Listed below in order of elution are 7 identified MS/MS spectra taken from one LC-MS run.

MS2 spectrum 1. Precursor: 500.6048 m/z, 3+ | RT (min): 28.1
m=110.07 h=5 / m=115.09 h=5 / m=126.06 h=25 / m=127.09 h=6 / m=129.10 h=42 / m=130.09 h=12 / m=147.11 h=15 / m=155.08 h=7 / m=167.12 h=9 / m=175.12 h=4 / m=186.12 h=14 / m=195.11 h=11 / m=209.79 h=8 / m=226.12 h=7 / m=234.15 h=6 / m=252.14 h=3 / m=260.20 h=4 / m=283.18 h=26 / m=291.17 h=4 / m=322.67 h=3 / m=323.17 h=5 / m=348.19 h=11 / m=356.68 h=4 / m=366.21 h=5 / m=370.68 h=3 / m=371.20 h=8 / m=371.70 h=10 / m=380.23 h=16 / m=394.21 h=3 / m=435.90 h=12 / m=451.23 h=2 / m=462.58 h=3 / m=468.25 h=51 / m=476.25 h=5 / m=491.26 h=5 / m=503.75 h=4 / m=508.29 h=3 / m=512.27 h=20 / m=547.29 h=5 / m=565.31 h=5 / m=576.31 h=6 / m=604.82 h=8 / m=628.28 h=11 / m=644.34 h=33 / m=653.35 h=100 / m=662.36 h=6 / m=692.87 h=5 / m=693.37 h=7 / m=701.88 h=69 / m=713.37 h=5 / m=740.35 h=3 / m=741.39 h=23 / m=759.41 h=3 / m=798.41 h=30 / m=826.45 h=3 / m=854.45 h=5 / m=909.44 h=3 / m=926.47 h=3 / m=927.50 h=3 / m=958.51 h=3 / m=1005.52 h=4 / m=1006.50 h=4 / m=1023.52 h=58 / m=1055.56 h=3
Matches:
- PPPGKPQGPPAQGGSK	secure
Source protein: Basic salivary proline-rich protein 1 (PRB1, P04280)
Matched peaks:
int(PG-CO)	127.09
y1-H2O+	129.10
y1-NH3+	130.09
y1+	147.11
int(PG)	155.08
a2+	167.12
int(GK)	186.12
b2+	195.11
int(PQ)	226.12
y2+	234.15
int(PPG)	252.14
int(PGK)	283.18
y3+	291.17
y7++	322.67
int(GPPA)	323.17
y4+	348.19
y8++	371.20
b8-NH3++	371.70
int(PPGK)	380.23
int(PPAQ)	394.21
y14+++	435.90
int(PPAQG)	451.23
y15+++	468.25
y5+	476.25
y11-NH3++	503.75
int(PGKPQ)	508.29
y11++	512.27
y6+	547.29
int(PGKPQG)	565.31
y12++	576.31
y13++	604.82
y7+	644.34
y14++	653.35
y15-H2O++	692.87
y15-NH3++	693.37
y15++	701.88
y8+	741.39
b8+	759.41
y9+	798.41
y10-NH3+	909.44
y10+	926.47
y11-H2O+	1005.52
y11-NH3+	1006.50
y11+	1023.52

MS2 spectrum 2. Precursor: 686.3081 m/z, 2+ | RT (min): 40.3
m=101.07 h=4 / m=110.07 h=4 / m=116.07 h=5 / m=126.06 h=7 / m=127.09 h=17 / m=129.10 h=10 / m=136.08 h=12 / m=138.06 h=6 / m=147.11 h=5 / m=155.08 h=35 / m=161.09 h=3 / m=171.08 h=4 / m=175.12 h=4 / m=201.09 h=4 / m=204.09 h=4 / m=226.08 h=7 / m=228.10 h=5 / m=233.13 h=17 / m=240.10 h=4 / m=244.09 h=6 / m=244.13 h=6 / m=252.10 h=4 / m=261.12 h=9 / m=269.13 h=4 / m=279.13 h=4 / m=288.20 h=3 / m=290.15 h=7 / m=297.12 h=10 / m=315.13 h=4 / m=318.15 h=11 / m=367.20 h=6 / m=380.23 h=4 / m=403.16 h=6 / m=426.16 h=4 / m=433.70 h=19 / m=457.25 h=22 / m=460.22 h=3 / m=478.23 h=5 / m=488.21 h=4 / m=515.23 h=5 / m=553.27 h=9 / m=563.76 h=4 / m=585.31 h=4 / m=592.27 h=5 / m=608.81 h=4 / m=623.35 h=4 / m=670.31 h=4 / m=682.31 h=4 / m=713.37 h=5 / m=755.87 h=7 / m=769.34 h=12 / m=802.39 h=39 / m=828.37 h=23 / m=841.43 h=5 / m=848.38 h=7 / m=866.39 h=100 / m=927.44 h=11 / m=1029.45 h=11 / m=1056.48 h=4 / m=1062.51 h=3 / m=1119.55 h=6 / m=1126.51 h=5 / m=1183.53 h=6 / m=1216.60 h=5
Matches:
- STGPYPSESAM[Oxidation]TK	secure
Source protein: Protein-glutamine gamma-glutamyltransferase E (TGM3, Q08188)
Matched peaks:
y1-H2O+	129.10
imm Y	136.08
y1+	147.11
a2+	161.09
b2-H2O+	171.08
b3-H2O+	228.10
int(GPY)	318.15
y8++	433.70
b5-H2O+	488.21
y9++	515.23
y5+	553.27
y10++	563.76
y11++	592.27
y6+	682.31
y7+	769.34
y8-CH4SO+	802.39
y8-H2O+	848.38
y8+	866.39
y9+	1029.45
y10-CH4SO+	1062.51
y10+	1126.51
y11+	1183.53

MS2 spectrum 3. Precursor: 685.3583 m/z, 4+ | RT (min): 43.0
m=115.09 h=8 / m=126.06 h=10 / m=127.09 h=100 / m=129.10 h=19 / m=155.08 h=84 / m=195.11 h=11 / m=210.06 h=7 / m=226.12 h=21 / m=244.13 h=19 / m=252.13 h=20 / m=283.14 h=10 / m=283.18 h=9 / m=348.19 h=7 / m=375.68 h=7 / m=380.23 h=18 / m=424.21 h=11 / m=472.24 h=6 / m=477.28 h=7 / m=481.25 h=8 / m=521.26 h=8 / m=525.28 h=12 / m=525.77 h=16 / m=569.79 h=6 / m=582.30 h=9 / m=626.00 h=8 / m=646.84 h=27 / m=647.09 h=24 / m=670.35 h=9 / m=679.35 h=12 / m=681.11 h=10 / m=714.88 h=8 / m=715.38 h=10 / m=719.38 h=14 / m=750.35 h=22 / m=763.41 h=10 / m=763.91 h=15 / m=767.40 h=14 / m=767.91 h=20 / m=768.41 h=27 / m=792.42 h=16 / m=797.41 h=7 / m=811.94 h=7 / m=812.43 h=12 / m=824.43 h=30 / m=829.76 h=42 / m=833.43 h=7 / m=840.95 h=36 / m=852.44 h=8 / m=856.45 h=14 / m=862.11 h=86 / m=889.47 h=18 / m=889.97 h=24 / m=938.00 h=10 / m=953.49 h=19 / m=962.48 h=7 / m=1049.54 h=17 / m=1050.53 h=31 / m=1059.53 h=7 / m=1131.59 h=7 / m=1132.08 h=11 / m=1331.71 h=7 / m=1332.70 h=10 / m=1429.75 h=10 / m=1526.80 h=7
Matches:
- GPPPQGGNKPQGPPPPGKPQ[Deamidated]GPPPQGGSK	secure
Source protein: Basic salivary proline-rich protein 2 (PRB2, P02812)
Matched peaks:
a2+	127.09
y1-H2O+	129.10
b2+	155.08
int(PP)	195.11
int(PQ)	226.12
b3+	252.13
int(PQG)	283.14
int(PGK)	283.18
y4+	348.19
int(PPGK)	380.23
int(PPPGK)	477.28
b11-NH3++	521.26
y11++	525.77
int(PQGGNK)	582.30
y27++++	646.84
y27++++ 13C	647.09
y7+	670.35
p-NH3++++	681.11
y15++	715.38
y16++	763.91
y8+	767.40
y25+++	797.41
y17++	812.43
y9+	824.43
y26+++	829.76
b9+	833.43
y18++	840.95
y27+++	862.11
y20++	953.49
y11+	1050.53
y24++	1131.59
b24++	1132.08
y14+	1332.70
y15+	1429.75
y16+	1526.80

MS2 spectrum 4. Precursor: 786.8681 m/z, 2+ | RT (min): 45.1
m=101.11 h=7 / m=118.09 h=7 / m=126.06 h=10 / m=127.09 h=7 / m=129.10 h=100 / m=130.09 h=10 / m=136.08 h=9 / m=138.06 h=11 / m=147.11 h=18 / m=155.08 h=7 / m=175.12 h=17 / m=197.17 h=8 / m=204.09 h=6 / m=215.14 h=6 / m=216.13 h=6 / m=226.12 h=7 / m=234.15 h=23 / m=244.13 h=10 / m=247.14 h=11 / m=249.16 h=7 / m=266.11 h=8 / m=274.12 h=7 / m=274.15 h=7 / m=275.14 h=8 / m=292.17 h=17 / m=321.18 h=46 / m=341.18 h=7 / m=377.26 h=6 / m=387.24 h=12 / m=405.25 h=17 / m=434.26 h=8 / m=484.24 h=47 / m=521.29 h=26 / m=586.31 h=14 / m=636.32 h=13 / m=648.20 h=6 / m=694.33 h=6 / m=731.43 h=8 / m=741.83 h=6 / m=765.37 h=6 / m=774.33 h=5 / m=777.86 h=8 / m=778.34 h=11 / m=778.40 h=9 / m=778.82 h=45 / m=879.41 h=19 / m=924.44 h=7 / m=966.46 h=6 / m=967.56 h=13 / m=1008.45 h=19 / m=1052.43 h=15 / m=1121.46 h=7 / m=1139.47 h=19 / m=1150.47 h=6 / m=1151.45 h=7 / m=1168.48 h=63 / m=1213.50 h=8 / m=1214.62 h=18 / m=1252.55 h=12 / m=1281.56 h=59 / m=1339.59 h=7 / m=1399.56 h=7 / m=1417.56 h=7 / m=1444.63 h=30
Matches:
- KYIC[Carbamidomethyl]ENQ[Deamidated]DSISSK	probable
- KYIC[Carbamidomethyl]EN[Deamidated]QDSISSK	outside chance
The site of the modification is ambiguous.
Source protein: Albumin (ALB, P02768)
Matched peaks for the first candidate:
a1+	101.11
y1-H2O+	129.10
y1-NH3+	130.09
imm Y	136.08
y1+	147.11
y2-H2O+	216.13
y2+	234.15
int(IC[Carbamidomethyl])	274.12
b2-H2O+	274.15
b2-NH3+	275.14
b2+	292.17
y3+	321.18
a3+	377.26
b3-H2O+	387.24
b3+	405.25
y4+	434.26
y5+	521.29
y6+	636.32
b5+	694.33
p-H2O++	777.86
p-NH3++	778.34
y8+	879.41
y9+	1008.45
b8+	1052.43
b9-H2O+	1121.46
b9+	1139.47
y10-H2O+	1150.47
y10-NH3+	1151.45
y10+	1168.48
b10+	1252.55
y11+	1281.56
b11+	1339.59
y12+	1444.63

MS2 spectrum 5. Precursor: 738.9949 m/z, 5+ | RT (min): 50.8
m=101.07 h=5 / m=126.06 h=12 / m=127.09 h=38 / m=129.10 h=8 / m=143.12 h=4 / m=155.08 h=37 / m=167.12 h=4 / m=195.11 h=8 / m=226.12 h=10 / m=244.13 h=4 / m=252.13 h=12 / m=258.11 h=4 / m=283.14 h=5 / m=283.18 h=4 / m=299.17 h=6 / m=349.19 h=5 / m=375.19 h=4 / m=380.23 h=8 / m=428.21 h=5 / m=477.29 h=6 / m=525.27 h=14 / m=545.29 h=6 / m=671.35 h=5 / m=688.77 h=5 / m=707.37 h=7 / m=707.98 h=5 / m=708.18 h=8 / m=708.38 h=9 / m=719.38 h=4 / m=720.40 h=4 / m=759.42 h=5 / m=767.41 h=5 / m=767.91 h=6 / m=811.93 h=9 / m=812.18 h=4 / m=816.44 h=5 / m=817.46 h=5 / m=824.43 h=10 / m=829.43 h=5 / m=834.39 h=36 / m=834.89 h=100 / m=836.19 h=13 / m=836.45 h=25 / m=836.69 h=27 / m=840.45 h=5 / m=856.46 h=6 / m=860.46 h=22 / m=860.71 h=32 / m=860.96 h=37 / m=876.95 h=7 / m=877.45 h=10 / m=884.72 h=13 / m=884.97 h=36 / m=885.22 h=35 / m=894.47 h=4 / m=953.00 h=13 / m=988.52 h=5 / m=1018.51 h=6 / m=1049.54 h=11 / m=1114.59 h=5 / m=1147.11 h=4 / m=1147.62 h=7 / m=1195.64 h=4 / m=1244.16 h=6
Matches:
- GPPPPPGKPQGPPPQGGNKPQGPPPPGKPQGPPPQGGSK via the M+1 peak	probable
Source protein: Basic salivary proline-rich protein 2 (PRB2, P02812)
Matched peaks:
imm Q	101.07
a2+	127.09
y1-H2O+	129.10
b2+	155.08
b3+	252.13
int(PQG)	283.14
int(PGK)	283.18
b4+	349.19
int(PPGK)	380.23
int(PPPGK)	477.29
y11++	525.27
b12-H2O++	545.29
y37^5	707.98
y37^5 13C	708.18
y37^5 13C2	708.38
y8+	767.41
y17++	811.93
y9+	824.43
b18++	829.43
y18++	840.45
y20++	953.00
y11+	1049.54
y35+++	1114.59

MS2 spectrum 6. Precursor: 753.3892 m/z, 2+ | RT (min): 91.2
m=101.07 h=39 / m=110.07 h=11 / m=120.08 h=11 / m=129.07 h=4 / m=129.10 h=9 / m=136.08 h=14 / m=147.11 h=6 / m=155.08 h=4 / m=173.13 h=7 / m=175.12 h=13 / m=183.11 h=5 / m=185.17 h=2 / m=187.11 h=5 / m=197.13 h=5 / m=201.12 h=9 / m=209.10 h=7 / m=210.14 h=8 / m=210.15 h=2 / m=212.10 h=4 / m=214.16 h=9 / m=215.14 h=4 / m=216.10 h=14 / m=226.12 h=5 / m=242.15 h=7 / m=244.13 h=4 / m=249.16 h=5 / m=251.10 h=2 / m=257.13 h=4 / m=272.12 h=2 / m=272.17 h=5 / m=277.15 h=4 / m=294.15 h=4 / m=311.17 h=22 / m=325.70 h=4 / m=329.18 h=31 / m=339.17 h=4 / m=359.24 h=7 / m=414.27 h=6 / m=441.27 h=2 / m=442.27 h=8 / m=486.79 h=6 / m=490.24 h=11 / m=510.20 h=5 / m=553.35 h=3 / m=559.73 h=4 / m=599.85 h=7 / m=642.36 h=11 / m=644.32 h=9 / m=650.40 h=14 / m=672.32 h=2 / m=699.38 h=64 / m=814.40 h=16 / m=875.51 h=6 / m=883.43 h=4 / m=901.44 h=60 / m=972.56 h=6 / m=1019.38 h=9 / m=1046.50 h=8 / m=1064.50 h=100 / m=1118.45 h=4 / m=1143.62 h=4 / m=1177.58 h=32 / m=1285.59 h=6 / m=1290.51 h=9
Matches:
- LSQIYSDGPGEALR	secure
Source protein: ATP-dependent RNA helicase DDX3X (DDX3X, O00571)
Matched peaks:
imm Q	101.07
imm Y	136.08
int(GP)	155.08
a2+	173.13
y1+	175.12
b2-H2O+	183.11
b2+	201.12
int(GPG)	212.10
int(QI-CO)	214.16
int(SQ)	216.10
int(QI)	242.15
int(IY-CO)	249.16
int(YS)	251.10
int(IY)	277.15
b3-H2O+	311.17
b3+	329.18
y3+	359.24
a4+	414.27
b4+	442.27
y6+	642.36
y12-H2O++	644.32
y7+	699.38
y8+	814.40
y9-H2O+	883.43
y9+	901.44
y10-H2O+	1046.50
y10+	1064.50
y11+	1177.58

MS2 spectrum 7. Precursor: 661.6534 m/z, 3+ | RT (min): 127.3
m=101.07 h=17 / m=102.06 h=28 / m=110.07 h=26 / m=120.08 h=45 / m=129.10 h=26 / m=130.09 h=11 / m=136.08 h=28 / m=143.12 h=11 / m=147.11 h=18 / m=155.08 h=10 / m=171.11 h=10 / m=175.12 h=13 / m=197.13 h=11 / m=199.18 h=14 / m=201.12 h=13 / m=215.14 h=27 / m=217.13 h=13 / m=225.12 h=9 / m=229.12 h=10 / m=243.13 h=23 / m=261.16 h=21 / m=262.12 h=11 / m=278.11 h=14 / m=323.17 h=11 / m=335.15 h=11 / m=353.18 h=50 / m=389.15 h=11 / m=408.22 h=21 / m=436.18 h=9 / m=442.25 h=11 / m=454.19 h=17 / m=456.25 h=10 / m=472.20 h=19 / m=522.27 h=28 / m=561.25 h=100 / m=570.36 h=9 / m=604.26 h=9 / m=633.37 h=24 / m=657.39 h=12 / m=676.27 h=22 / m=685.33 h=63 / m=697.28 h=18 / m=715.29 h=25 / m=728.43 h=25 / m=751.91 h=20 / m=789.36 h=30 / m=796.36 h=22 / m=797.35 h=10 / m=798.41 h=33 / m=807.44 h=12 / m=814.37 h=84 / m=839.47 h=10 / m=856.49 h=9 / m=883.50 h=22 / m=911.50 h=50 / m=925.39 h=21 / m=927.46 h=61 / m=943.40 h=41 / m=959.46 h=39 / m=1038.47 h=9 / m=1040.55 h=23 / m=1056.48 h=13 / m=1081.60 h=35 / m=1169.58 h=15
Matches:
- SGPTEDQVEILEYNFNK	secure
Source protein: Homeodomain-only protein (HOPX, Q9BPY8)
Matched peaks:
imm Q	101.07
imm E	102.06
imm F	120.08
y1-H2O+	129.10
y1-NH3+	130.09
imm Y	136.08
y1+	147.11
int(GP)	155.08
int(VE-CO)	201.12
int(EI-CO)	215.14
int(EI-H2O)	225.12
int(VE)	229.12
int(EI)	243.13
y2+	261.16
int(NF)	262.12
int(YN)	278.11
y3+	408.22
b5-H2O+	454.19
b5+	472.20
y4+	522.27
y5+	685.33
b7-H2O+	697.28
b7+	715.29
b8-H2O+	796.36
y6-NH3+	797.35
b9-H2O+	925.39
y7+	927.46
b9+	943.40
b10-H2O+	1038.47
y8+	1040.55
b10+	1056.48

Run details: The origin of the sample is Homo sapiens. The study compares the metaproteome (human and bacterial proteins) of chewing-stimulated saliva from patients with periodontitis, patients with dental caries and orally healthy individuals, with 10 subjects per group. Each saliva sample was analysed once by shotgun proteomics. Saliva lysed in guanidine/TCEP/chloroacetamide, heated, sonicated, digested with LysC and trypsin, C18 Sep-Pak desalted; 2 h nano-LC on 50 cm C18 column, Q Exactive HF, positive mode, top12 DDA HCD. The sample: material: stimulated saliva; extract: LysC and trypsin digest; method: nano-LC C18 reversed phase, Q Exactive HF, top12 DDA HCD. Fragmented using HCD.